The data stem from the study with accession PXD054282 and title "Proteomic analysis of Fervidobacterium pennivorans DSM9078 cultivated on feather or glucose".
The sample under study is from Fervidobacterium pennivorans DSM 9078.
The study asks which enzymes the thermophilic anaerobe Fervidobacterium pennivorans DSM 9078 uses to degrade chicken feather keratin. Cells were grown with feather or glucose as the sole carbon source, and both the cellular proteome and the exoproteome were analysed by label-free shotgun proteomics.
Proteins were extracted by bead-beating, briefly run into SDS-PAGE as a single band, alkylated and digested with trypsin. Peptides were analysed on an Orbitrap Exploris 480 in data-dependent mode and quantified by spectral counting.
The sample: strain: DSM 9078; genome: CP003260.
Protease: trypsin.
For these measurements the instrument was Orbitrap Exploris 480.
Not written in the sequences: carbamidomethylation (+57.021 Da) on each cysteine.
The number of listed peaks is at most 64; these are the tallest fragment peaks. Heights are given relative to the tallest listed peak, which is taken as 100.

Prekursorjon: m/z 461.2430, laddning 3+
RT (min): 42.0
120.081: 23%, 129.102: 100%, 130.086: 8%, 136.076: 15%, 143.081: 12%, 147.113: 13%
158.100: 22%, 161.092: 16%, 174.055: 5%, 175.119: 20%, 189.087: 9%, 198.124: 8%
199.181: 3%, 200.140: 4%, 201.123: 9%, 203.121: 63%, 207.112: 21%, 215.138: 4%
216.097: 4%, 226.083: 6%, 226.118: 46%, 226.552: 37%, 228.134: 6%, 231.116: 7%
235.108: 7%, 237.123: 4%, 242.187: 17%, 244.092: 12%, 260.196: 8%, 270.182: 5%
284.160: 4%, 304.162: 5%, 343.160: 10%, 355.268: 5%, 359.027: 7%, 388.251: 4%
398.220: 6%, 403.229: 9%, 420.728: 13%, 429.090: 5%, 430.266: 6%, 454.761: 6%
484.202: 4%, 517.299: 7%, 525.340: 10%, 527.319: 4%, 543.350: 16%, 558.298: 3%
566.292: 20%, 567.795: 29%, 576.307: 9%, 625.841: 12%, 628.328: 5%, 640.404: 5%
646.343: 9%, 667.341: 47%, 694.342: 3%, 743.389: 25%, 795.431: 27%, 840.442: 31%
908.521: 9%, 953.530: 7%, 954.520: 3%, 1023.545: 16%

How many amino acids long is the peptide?
Its length is 11 residues.

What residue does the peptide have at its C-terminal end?
R, arginine.

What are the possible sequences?
MVQDIKTYVER [99%]

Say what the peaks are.
203.121	a2
667.341	y5
567.795	y9-NH3²⁺
795.431	y6
566.292	y4
175.119	y1
1023.545	y8
136.076	imm Y
625.841	y10²⁺
343.160	internal VQD
403.229	y3
576.307	y9²⁺
908.521	y7
231.116	b2
398.220	y6²⁺
454.761	y7²⁺
304.162	y2
Further peaks fit a co-eluting peptide: STLKLPPEEQLK/3 at m/z 461.60, with y1 147.113, b2 189.087, y2 260.196, b4 430.266, y4 517.299, b5 543.350, b6 640.404, y5 646.343, y6 743.389, y7 840.442, y8 953.530